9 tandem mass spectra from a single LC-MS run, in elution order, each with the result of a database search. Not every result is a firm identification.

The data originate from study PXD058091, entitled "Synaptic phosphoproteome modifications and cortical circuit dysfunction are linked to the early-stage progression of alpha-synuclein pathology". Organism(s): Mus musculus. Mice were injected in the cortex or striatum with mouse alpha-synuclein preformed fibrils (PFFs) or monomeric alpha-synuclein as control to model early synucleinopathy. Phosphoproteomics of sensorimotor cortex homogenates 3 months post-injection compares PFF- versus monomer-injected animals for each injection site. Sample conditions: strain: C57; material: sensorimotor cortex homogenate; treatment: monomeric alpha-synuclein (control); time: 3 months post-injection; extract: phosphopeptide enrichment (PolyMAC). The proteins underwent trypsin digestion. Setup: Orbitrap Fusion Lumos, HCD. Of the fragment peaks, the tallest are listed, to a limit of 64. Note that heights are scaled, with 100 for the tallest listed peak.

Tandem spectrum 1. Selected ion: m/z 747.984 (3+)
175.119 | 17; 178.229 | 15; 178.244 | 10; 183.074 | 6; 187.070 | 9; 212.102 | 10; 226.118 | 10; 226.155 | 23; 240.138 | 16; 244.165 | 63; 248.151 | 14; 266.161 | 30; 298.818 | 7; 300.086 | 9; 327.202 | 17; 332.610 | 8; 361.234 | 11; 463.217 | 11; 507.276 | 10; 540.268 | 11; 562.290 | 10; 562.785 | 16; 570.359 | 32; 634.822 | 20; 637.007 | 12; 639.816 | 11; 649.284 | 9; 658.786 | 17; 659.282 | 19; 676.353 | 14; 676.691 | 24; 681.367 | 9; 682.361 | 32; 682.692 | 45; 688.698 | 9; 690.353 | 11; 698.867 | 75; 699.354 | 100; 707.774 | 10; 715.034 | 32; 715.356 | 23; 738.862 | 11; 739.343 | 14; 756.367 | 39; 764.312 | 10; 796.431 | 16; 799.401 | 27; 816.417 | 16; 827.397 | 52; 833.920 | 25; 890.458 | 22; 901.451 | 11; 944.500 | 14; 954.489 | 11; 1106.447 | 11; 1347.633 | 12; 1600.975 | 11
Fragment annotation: 463.217 y4, 562.785 b11++, 649.284 y6, 658.786 y13-H3PO4++, 659.282 y13-H3PO4++ isotope, 707.774 y13++, 739.343 b7-NH3, 756.367 b7, 764.312 y7, 827.397 b8
Top candidate: TARPNSEAPLSGS[Phospho]EDADDSNK picked at isotope +1
Certainty: toss-up
Also possible: TARPNSEAPLS[Phospho]GSEDADDSNK picked at isotope +1 (toss-up)
Observed mass: 2240.930 Da (M+1 peak)

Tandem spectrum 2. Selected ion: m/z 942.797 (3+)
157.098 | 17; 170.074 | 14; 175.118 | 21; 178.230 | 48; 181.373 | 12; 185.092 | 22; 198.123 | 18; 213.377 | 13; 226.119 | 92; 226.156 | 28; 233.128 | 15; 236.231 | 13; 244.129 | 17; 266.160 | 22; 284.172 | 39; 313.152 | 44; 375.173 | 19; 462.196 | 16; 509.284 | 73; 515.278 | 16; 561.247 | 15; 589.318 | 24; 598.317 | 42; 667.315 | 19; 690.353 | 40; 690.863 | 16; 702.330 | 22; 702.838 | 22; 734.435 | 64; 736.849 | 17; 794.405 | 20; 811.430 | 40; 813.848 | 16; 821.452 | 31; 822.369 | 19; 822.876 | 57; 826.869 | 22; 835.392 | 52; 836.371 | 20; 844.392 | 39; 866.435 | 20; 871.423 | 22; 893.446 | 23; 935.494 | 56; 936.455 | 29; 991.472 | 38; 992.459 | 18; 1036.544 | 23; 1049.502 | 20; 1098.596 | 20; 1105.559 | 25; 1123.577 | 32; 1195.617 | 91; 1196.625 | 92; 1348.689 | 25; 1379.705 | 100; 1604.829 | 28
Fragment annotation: 157.098 internal SP-CO, 185.092 internal SP, 198.123 internal PQ-CO, 226.119 internal PQ, 226.156 internal PK, 244.129 internal KD, 266.160 y2-H2O, 284.172 y2, 313.152 internal PQS, 462.196 internal SPYN, 509.284 y4, 515.278 b5, 589.318 y10-H2O++, 598.317 y10++, 690.353 y12++, 734.435 y6, 794.405 y14-NH3++, 811.430 b8-H3PO4, 821.452 y7, 935.494 y8, 936.455 precursor-H2O+++, 1036.544 b10-H3PO4, 1123.577 b11-H3PO4, 1195.617 y10, 1196.625 y10 isotope, 1348.689 b13-H3PO4, 1379.705 y12, 1604.829 y14
Top candidate: AVKDTLS[Phospho]NPQSPQPSPYNSPKPQHK picked at isotope +1
Certainty: likely
Also possible: AVKDTLSNPQS[Phospho]PQPSPYNSPKPQHK picked at isotope +1 (long shot); AVKDT[Phospho]LSNPQSPQPSPYNSPKPQHK picked at isotope +1 (long shot)
Observed mass: 2825.369 Da (M+1 peak)

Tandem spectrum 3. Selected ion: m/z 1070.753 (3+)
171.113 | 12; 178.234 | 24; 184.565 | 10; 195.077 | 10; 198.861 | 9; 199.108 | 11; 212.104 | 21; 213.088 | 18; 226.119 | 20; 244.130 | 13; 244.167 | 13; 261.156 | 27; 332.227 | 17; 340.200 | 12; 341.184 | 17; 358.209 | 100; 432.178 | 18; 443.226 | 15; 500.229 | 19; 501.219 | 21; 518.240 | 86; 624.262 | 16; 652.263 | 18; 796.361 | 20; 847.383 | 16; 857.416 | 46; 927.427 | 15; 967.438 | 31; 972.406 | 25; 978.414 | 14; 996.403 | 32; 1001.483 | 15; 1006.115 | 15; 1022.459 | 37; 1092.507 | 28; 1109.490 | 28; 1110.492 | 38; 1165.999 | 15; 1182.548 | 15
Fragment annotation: 171.113 a2, 199.108 b2, 212.104 internal NP, 213.088 internal PD, 244.130 y2-NH3, 261.156 y2, 340.200 y3-H2O, 341.184 y3-NH3, 358.209 y3, 500.229 y4-H2O, 501.219 y4-NH3, 518.240 y4, 652.263 b7, 857.416 y7, 996.403 b10, 1109.490 b11, 1110.492 b11 isotope
Top candidate: TPDGGHSSQEIKSETS[Phospho]S[Phospho]NPSS[Phospho]PEIC[Carbamidomethyl]PNK
Certainty: long shot
Also possible: TPDGGHSSQEIKS[Phospho]ETSS[Phospho]NPSS[Phospho]PEIC[Carbamidomethyl]PNK (long shot); TPDGGHSSQEIKSETSS[Phospho]NPS[Phospho]S[Phospho]PEIC[Carbamidomethyl]PNK (long shot); TPDGGHSSQEIKS[Phospho]ETSSNPS[Phospho]S[Phospho]PEIC[Carbamidomethyl]PNK (long shot)
Observed mass: 3209.237 Da

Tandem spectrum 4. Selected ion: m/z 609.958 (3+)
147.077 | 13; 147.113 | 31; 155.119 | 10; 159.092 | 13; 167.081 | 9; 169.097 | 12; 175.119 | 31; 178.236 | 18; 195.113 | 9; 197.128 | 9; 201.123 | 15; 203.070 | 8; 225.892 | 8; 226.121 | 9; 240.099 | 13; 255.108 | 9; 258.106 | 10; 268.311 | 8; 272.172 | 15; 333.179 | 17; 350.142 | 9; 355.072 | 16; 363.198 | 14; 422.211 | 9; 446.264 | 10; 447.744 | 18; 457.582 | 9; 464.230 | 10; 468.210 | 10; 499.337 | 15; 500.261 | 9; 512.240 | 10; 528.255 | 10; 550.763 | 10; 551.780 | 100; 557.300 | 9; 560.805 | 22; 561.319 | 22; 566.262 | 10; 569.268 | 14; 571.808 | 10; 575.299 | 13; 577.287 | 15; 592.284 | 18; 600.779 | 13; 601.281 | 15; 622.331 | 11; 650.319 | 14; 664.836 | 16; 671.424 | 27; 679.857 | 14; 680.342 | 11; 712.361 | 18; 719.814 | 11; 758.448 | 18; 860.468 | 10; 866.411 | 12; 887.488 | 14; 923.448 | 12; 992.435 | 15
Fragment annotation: 175.119 y1, 258.106 b3-H3PO4, 571.808 y11++, 622.331 y12++, 671.424 y6, 679.857 y13++, 758.448 y7, 887.488 y8
Top candidate: S[Phospho]TSIDTGPTESPASLKR picked at isotope +1
Certainty: long shot
Also possible: STS[Phospho]IDTGPTESPASLKR picked at isotope +1 (long shot); ST[Phospho]SIDTGPTESPASLKR picked at isotope +1 (long shot)
Observed mass: 1826.852 Da (M+1 peak)

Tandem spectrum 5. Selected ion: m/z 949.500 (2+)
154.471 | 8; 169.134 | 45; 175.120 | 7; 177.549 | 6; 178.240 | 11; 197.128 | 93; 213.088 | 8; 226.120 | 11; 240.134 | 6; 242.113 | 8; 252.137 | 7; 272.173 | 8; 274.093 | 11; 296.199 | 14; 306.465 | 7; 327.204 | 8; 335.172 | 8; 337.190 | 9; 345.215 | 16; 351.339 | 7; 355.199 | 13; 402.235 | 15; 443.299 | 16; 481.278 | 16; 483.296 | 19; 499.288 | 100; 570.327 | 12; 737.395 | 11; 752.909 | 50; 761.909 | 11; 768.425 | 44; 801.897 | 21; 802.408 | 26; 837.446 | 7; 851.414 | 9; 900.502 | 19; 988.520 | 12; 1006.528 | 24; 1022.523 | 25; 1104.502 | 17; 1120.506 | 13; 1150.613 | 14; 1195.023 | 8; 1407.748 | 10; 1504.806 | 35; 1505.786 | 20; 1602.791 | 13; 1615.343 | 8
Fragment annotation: 169.134 a2, 197.128 b2, 226.120 internal APG, 242.113 internal PGS, 252.137 internal PGP, 296.199 b3, 327.204 y3-H2O, 345.215 y3, 355.199 internal PGSL, 402.235 y4, 481.278 y5-H2O, 483.296 internal PGSLK, 499.288 y5, 570.327 y6, 752.909 y16-H3PO4++, 768.425 y8, 801.897 y16++, 837.446 y9-H3PO4, 900.502 precursor-H3PO4++, 1022.523 y11-H3PO4, 1120.506 y11, 1150.613 y12-H3PO4, 1407.748 y15-H3PO4, 1504.806 y16-H3PO4, 1602.791 y16
Top candidate: PVVPGSLKGQS[Phospho]PTAPGPTK
Certainty: near certain
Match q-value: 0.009
Observed mass: 1896.985 Da
Peptide ends: one end was not made by the enzyme

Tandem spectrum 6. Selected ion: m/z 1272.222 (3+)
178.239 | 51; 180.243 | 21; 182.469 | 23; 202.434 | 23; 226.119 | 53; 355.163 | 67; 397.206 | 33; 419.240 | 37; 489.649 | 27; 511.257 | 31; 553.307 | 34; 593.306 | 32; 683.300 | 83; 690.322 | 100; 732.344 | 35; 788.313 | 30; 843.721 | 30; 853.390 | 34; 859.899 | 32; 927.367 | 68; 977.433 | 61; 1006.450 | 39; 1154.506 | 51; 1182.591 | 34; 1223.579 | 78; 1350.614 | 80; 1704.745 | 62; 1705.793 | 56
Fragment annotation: 226.119 internal PQ, 355.163 internal PQE, 397.206 y3, 419.240 b3, 511.257 y4, 683.300 y6, 690.322 b6-H3PO4, 927.367 y8, 977.433 b9-H3PO4, 1154.506 y10, 1350.614 y12, 1704.745 y15
Top candidate: RYVS[Phospho]SDGTEKEEVTMQGMPQEPVNIEDGDNYSK picked at isotope +2
Certainty: toss-up
Also possible: RYVSS[Phospho]DGTEKEEVTMQGMPQEPVNIEDGDNYSK picked at isotope +2 (long shot); RYVSSDGT[Phospho]EKEEVTMQGMPQEPVNIEDGDNYSK picked at isotope +2 (long shot)
Observed mass: 3813.644 Da (M+2 peak)

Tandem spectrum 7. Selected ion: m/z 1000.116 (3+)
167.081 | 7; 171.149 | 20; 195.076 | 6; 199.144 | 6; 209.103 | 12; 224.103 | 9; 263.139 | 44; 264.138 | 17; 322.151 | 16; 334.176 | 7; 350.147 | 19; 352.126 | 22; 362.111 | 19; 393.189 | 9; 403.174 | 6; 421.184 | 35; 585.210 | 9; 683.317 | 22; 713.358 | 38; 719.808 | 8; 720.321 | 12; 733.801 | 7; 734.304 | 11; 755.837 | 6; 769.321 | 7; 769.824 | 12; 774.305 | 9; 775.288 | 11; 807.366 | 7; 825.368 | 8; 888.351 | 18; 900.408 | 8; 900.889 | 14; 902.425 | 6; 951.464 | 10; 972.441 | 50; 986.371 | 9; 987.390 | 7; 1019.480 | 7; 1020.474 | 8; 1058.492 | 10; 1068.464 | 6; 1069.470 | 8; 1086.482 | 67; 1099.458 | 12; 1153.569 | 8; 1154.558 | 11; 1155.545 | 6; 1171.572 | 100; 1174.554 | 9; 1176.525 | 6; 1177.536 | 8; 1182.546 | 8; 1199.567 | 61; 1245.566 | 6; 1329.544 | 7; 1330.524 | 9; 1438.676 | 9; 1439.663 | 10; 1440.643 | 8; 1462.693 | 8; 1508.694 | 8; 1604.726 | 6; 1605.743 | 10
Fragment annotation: 171.149 a2, 199.144 b2, 263.139 y2, 334.176 y3, 683.317 y6, 713.358 b7, 1068.464 b11-H3PO4, 1462.693 b15-H3PO4, 1604.726 y16-H2O
Top candidate: VVGGREN[Deamidated]GS[Phospho]DNLPPSPGSGDQTLPDHAPF
Certainty: likely
Observed mass: 2997.326 Da

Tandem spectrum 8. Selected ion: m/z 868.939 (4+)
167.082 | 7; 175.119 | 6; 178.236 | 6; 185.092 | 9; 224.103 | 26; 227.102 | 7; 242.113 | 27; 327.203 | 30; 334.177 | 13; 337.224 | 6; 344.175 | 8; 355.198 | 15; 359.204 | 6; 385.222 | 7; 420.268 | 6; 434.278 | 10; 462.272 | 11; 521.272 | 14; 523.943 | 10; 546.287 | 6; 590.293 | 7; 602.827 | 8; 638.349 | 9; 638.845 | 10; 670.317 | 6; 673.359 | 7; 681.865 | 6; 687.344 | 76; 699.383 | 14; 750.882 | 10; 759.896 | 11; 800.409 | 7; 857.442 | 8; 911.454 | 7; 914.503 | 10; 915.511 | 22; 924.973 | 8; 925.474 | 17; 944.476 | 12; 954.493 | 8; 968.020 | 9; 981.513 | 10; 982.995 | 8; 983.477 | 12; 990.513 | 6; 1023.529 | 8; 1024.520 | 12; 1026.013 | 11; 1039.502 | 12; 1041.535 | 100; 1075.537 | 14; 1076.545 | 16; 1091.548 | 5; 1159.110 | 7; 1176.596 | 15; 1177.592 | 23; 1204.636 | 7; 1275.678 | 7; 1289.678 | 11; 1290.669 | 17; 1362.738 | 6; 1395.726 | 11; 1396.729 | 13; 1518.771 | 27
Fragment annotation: 167.082 internal SP-H2O, 175.119 y1, 185.092 internal SP, 224.103 internal PSG-H2O, 242.113 internal PSG, 344.175 y7++, 355.198 internal GLPS, 359.204 y3, 385.222 b3, 462.272 internal PPPGL, 521.272 y11++, 590.293 y6, 670.317 y7-NH3, 687.344 y7, 699.383 b6, 759.896 b15-H3PO4++, 857.442 y9, 944.476 y10, 990.513 b20-H3PO4++, 1023.529 y11-H2O, 1024.520 y11-NH3, 1039.502 b20++, 1041.535 y11, 1395.726 y15, 1396.729 y15 isotope, 1518.771 b15-H3PO4
Top candidate: RLN[Deamidated]NLSPAS[Phospho]HLASSSPPPGLPSGLPSGLPSGSPSR
Certainty: very likely
Also possible: RLNN[Deamidated]LSPAS[Phospho]HLASSSPPPGLPSGLPSGLPSGSPSR (long shot)
Observed mass: 3471.727 Da

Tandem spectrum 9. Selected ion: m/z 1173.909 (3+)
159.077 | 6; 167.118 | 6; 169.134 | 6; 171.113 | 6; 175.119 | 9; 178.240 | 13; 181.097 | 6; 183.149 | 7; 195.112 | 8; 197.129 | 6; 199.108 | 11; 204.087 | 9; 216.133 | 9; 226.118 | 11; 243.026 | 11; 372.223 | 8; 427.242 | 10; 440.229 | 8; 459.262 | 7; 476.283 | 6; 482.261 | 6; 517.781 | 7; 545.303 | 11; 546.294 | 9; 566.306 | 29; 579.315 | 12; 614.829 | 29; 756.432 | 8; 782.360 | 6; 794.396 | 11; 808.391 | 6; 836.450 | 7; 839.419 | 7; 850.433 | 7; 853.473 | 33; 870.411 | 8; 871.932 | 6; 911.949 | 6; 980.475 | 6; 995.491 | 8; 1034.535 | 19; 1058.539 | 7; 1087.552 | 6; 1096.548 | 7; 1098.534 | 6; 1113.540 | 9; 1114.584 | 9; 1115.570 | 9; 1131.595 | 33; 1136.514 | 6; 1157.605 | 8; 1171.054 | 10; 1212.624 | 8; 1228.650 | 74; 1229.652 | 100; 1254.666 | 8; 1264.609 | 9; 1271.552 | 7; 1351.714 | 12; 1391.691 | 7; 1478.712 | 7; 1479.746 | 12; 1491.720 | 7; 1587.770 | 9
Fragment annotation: 175.119 y1, 459.262 b4-NH3, 476.283 b4, 482.261 internal PPTVS, 517.781 y10++, 545.303 b5-H3PO4, 546.294 y5-NH3, 566.306 y11++, 579.315 internal PPPTVS, 614.829 y12++, 836.450 y8, 1034.535 y10, 1096.548 b20-H3PO4++, 1114.584 y11-NH3, 1131.595 y11, 1136.514 b20-H2O++, 1228.650 y12, 1229.652 y12 isotope, 1391.691 y13
Top candidate: ISKFS[Phospho]PIEEAKDVESDLASYPPPTVSSSLTSR picked at isotope +2
Certainty: likely
Also possible: IS[Phospho]KFSPIEEAKDVESDLASYPPPTVSSSLTSR picked at isotope +2 (long shot)
Observed mass: 3518.705 Da (M+2 peak)